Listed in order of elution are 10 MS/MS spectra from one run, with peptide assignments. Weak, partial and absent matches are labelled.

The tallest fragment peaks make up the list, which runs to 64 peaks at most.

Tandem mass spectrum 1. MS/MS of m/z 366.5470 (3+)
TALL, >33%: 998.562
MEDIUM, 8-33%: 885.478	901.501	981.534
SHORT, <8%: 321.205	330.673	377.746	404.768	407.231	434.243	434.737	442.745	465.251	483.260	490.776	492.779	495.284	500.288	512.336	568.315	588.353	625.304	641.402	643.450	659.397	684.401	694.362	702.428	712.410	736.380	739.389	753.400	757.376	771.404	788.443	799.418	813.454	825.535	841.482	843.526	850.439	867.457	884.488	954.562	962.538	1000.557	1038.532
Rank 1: no confident match

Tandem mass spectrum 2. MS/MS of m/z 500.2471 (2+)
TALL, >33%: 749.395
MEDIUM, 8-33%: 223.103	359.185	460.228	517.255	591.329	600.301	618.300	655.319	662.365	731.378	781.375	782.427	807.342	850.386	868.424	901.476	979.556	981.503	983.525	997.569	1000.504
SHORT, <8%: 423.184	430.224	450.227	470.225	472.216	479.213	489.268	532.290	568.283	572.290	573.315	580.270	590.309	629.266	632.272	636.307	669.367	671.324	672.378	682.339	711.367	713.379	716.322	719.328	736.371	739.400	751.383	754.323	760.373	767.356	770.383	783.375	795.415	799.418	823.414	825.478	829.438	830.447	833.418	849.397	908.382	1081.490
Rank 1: SYSLCISNL
Chance of being right: 0.50
Other candidates: GGPGLERGEAG, 0.10
Peak annotations, taking the likeliest candidate: 749.40 is y7 | 731.38 is y7-H2O | 662.37 is y6 | 223.10 is a2 | 850.39 is b8-H2O | 754.32 is b7

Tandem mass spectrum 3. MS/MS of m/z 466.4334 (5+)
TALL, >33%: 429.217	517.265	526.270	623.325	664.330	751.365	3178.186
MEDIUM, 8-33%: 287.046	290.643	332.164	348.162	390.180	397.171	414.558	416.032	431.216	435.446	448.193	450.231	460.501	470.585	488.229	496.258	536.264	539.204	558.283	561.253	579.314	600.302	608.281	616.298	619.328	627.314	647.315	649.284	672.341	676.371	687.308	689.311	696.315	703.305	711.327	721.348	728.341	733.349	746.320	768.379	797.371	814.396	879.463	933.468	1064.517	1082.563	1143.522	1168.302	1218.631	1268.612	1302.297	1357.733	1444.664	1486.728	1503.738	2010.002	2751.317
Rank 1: none found

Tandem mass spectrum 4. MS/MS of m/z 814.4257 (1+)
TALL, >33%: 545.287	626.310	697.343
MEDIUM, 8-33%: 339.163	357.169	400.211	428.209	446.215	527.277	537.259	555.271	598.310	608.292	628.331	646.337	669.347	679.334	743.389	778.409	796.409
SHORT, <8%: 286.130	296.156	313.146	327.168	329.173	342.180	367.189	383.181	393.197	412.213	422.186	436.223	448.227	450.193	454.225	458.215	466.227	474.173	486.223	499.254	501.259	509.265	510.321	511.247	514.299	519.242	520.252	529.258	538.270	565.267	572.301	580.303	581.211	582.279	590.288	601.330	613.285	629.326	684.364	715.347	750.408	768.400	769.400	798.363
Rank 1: APTPSTAAV
Chance of being right: 0.98
Peak annotations: 545.29 is y6 | 626.31 is b7 | 697.34 is b8 | 428.21 is internal-PSTAA | 537.26 is b6-H2O | 608.29 is b7-H2O | 796.41 is precursor-H2O | 743.39 is y8 | 357.17 is internal-PSTA | 679.33 is b8-H2O | 527.28 is y6-H2O | 598.31 is a7 | 646.34 is y7 | 555.27 is b6 | 628.33 is y7-H2O | 669.35 is a8 | 454.23 is b5 | 629.33 is y7-H2O M+1 | 436.22 is b5-H2O | 367.19 is b4 | 448.23 is y5 | 538.27 is b6-H2O M+1 | 296.16 is internal-PTP

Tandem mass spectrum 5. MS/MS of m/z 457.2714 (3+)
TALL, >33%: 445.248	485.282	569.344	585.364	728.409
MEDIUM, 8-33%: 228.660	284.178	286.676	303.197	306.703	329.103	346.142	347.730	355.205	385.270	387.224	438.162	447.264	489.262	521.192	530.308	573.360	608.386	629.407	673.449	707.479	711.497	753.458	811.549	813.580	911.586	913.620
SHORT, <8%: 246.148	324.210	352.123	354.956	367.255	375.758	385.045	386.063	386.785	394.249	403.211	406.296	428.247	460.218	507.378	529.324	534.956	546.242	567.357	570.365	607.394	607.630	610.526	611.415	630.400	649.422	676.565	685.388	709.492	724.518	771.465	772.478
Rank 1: no confident match

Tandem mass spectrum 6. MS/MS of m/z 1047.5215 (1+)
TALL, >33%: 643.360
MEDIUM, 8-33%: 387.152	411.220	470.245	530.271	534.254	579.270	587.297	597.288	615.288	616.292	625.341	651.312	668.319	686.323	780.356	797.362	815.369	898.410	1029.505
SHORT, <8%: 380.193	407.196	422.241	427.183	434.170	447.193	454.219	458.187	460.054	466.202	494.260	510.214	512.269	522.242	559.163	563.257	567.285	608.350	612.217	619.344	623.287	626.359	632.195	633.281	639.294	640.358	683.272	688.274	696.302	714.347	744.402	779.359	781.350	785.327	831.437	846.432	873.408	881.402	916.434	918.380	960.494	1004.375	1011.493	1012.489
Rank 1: SESTPIAETI
Chance of being right: 0.98
Peak annotations: 643.36 is y6 | 815.37 is b8 | 797.36 is b8-H2O | 597.29 is b6-H2O | 686.32 is b7 | 898.41 is b9-H2O | 411.22 is internal-PIAE | 1029.51 is precursor-H2O | 668.32 is b7-H2O | 625.34 is y6-H2O | 587.30 is a6 | 615.29 is b6 | 916.43 is b9 | 744.40 is y7 | 831.44 is y8 | 512.27 is internal-PIAET | 960.49 is y9

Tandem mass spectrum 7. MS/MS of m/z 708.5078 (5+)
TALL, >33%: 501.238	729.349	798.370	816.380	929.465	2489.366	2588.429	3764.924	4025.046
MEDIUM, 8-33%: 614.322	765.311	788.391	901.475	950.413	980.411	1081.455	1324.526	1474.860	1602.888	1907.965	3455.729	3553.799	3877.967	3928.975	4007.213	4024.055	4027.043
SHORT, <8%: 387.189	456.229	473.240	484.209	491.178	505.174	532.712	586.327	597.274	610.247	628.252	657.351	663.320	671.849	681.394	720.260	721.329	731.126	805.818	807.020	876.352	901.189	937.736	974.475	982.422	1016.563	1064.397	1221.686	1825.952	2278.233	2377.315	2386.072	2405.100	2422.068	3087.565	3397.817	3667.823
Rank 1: no confident match

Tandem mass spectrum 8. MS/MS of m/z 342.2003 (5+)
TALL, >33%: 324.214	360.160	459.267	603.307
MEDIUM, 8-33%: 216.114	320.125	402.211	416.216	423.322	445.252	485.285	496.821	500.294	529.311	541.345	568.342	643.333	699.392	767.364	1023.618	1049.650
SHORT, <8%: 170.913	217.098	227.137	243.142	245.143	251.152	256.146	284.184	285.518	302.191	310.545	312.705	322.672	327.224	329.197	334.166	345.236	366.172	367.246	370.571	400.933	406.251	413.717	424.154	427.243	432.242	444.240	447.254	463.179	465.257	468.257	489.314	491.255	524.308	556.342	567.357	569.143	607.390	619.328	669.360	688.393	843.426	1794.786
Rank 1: unidentified

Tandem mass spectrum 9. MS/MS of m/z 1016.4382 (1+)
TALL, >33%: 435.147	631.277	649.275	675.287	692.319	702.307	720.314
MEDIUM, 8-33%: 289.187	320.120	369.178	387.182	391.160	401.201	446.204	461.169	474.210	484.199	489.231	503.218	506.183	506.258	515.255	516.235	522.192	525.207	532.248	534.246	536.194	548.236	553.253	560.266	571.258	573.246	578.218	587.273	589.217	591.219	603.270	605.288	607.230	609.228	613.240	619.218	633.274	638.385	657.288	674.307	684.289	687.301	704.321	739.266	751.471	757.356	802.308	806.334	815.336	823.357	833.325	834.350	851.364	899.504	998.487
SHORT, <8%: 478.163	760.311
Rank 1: TLDGFDAMF
Chance of being right: 0.98
Peak annotations: 720.31 is b7 | 702.31 is b7-H2O | 435.15 is internal-DGFD | 649.28 is b6 | 631.28 is b6-H2O | 692.32 is a7 | 506.26 is a5 | 851.36 is b8 | 516.24 is b5-H2O | 369.18 is b4-H2O | 534.25 is b5 | 387.18 is b4 | 823.36 is a8 | 320.12 is internal-DGF | 802.31 is y7 | 391.16 is internal-GFDA | 833.33 is b8-H2O | 687.30 is y6

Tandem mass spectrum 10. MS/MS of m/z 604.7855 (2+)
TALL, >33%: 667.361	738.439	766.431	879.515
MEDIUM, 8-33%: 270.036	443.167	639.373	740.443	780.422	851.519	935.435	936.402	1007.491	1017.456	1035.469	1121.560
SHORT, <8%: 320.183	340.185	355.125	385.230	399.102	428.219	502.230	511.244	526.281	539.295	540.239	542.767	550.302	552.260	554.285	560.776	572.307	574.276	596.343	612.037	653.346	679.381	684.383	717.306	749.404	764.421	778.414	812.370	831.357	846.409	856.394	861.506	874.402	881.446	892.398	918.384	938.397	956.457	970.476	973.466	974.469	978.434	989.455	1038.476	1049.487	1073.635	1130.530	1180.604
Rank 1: unknown

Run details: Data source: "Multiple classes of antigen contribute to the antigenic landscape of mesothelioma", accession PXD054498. Species of origin: Homo sapiens. Pleural effusion cells lysed; HLA class I complexes immunoprecipitated with W6/32 on Protein A resin, eluted with 10% acetic acid, filtered through a 5 kDa cutoff; Evosep One Whisper 20 SPD, timsTOF Pro 2 DDA with iRT peptides. Digestion protocol: none (no protease). Which instrument? Bruker Daltonics timsTOF series.